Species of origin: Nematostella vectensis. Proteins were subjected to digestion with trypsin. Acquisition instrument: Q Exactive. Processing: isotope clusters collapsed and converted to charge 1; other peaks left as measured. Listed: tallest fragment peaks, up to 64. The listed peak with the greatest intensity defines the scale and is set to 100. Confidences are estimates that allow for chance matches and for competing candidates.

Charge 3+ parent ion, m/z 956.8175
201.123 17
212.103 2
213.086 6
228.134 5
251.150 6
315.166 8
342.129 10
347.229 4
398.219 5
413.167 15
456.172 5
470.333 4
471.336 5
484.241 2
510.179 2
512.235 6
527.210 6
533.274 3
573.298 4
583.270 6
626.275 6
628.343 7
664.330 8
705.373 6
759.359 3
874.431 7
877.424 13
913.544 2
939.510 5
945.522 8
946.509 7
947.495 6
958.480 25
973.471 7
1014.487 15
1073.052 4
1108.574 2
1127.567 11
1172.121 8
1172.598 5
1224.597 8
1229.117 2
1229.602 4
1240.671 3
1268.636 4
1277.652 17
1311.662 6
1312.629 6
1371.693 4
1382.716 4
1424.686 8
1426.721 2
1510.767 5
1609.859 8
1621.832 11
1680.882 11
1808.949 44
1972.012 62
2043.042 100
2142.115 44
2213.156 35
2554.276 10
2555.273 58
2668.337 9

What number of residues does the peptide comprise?
28 residues in total.

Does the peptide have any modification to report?
None.

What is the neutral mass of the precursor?
Take the m/z, subtract 1.00728, multiply what remains by 3, and you get 2867.431 Da.

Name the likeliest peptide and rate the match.
SINPDEAVAYGAAVQAAILHGDKDDTVK [99%]

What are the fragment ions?
201.123 = b2; 212.103 = internal NP; 213.086 = internal PD; 228.134 = internal IN; 251.150 = internal LH; 315.166 = b3; 342.129 = internal PDE; 347.229 = y3; 413.167 = internal PDEA; 456.172 = internal NPDE; 512.235 = internal PDEAV; 583.270 = internal PDEAVA; 705.373 = y6; 877.424 = y8; 1014.487 = y9; 1127.567 = y10; 1229.117 = y24++; 1268.636 = y25-H2O++; 1277.652 = y25++; 1382.716 = y13; 1609.859 = y15; 1680.882 = y16; 1808.949 = y18; 1972.012 = y19; 2043.042 = y20; 2142.115 = y21; 2213.156 = y22; 2554.276 = y25; 2668.337 = y26

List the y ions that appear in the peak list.
y3, y6, y8, y9, y10, y13, y15, y16, y18, y19, y20, y21, y22, y24, y25 and y26.